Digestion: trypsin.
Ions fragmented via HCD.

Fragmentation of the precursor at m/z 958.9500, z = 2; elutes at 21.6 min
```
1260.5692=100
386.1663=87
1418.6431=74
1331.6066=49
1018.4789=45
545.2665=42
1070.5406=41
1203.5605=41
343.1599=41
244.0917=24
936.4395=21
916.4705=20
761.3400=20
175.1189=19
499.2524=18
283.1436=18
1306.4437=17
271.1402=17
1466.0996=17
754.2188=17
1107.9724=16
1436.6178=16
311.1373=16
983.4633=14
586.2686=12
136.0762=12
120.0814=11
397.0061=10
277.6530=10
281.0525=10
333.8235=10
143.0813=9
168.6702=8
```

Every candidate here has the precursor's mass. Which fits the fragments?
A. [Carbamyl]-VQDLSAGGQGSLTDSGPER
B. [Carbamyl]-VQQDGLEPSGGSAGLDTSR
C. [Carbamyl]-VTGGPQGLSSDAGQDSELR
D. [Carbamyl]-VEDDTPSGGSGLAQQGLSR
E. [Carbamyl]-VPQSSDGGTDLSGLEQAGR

A, that is, [Carbamyl]-VQDLSAGGQGSLTDSGPER. How many b and y ions match? 12 for A, 3 for B, 2 for C, 2 for D and 2 for E.

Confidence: 99%
Fragment ions:
1260.5692 y13
386.1663 b3
1418.6431 y15
1331.6066 y14
1018.4789 y10
545.2665 y5
1203.5605 y12
244.0917 int QD
761.3400 y7
175.1189 y1
499.2524 b4
271.1402 b2
143.0813 b1